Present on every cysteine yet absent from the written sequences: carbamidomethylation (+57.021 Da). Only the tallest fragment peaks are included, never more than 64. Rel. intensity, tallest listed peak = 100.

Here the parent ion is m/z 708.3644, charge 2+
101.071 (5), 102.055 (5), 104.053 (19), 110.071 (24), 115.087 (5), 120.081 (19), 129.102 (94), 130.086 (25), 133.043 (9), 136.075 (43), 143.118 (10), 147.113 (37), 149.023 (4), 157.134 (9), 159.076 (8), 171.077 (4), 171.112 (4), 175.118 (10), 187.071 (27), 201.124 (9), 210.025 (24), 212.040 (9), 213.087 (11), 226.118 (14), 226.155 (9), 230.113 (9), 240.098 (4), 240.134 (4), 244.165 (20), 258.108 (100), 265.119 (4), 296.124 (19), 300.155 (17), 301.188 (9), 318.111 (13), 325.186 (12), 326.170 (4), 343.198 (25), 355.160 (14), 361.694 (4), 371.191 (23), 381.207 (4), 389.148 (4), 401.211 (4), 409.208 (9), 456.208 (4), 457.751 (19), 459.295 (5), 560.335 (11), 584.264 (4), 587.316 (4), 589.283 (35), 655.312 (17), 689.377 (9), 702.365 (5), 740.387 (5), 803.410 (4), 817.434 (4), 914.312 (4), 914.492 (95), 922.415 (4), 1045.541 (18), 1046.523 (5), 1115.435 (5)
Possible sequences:
* ADALMPQETQALK: 99%
PTMs: none; Formula: C60H102N16O21S; Calculated mass: 1414.7126 Da; Error: +1.2 ppm; Bond coverage: 9 of 12; Protein's organism: Homo sapiens; Stretches of unproven order: A1-D2, Q10-L12
Peaks accounted for:
147.11 → y1
459.30 → y4
560.34 → y5
689.38 → y6
817.43 → y7
914.49 → y8
457.75 → y8++
1045.54 → y9
187.07 → b2
258.11 → b3
371.19 → b4
129.10 → y1-H2O
130.09 → y1-NH3
240.10 → b3-H2O
159.08 → a2
230.11 → a3
343.20 → a4
226.12 → int PQ
300.16 → int DAL
355.16 → int PQE
456.21 → int PQET
584.26 → int PQETQ
101.07 → imm Q
102.06 → imm E
104.05 → imm M

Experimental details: The sample was prepared from Homo sapiens. Sample conditions: clinical group: rheumatoid arthritis; material: CD19+ B cells; method: LC-MS/MS Q Exactive. The proteins underwent trypsin digestion. Acquired with HCD fragmentation.